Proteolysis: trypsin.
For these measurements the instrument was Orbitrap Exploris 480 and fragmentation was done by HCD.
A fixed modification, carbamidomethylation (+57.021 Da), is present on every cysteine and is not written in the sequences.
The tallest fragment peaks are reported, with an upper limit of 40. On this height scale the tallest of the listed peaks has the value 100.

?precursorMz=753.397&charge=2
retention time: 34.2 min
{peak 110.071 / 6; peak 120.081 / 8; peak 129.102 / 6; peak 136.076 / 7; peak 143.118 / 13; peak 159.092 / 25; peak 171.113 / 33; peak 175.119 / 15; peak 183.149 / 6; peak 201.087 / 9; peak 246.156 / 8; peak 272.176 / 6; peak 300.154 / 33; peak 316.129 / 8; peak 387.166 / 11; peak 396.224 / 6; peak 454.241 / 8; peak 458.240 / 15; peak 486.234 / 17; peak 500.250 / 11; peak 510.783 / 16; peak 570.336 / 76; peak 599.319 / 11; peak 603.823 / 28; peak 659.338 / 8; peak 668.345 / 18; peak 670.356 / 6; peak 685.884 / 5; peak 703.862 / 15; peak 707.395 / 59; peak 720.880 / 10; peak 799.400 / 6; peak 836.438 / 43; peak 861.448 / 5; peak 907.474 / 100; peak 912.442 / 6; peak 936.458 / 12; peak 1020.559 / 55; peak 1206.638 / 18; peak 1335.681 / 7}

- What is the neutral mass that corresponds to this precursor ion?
  Applying (m/z − 1.00728) × 2 yields 1504.779 Da.

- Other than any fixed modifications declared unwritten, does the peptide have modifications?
  Nope.

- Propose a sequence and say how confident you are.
  - VAEWLAEHPQVAR - 99%

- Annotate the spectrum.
  y8: 907.474
y5: 570.336
y6: 707.395
y9: 1020.559
y7: 836.438
b3: 300.154
b2: 171.113
y10^2: 603.823
imm W: 159.092
y10: 1206.638
y11^2: 668.345
b4: 486.234
y9^2: 510.783
y12^2: 703.862
y1: 175.119
a4: 458.240
a2: 143.118
b8: 936.458
internal-AEW: 387.166
b5: 599.319
internal-AEWL: 500.250
internal-AE: 201.087
y2: 246.156
y11-18^2: 659.338
y8^2: 454.241
internal-EW: 316.129
y11: 1335.681
internal-PQVA: 396.224
b7: 799.400
imm H: 110.071
b6: 670.356

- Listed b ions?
  b2, b3, b4, b5, b6, b7 and b8.